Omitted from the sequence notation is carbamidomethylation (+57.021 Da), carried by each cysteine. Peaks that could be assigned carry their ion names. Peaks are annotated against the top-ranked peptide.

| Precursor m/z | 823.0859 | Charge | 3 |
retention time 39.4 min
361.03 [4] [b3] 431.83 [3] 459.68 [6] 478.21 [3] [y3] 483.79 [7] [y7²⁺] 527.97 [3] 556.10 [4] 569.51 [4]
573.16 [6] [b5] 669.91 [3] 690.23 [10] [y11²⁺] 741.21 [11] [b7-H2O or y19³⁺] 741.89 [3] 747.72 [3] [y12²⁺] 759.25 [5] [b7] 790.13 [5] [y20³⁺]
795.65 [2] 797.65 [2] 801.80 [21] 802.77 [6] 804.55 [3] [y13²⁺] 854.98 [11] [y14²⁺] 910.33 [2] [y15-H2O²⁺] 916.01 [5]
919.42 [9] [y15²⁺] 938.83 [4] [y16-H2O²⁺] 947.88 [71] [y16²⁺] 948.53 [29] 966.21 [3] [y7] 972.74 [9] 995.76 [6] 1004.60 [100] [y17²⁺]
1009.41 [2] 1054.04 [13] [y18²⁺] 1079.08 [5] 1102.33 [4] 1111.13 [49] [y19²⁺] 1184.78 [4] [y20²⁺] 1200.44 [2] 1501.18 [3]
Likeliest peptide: VFNVLGETIDLKGDM(+15.99)PEDFRR
Match confidence: 0.99
Modified residues: oxidation on M15
Elemental formula: C108H171N29O35S
Monoisotopic mass: 2466.2213 Da
Error: +5.9 ppm
Explained intensity: 72%
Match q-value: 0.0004
Order not shown by the fragments: L11-D14, M15-D18, F19-R21

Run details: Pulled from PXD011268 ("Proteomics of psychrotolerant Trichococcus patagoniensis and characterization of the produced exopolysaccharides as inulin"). The sample originates from Trichococcus patagoniensis. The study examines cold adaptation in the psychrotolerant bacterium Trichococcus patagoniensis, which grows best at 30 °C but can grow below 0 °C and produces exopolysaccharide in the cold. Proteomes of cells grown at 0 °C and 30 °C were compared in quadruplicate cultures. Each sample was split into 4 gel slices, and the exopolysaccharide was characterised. Conditions of this sample: strain: DSM 18806T; material: cells; treatment: growth at 0 °C; extract: French press lysate, in-gel tryptic digest; fraction: gel slice b. Enzyme: trypsin. Which instrument and fragmentation? LTQ Orbitrap and CID. The fragment scans are low resolution (about ±0.5 m/z).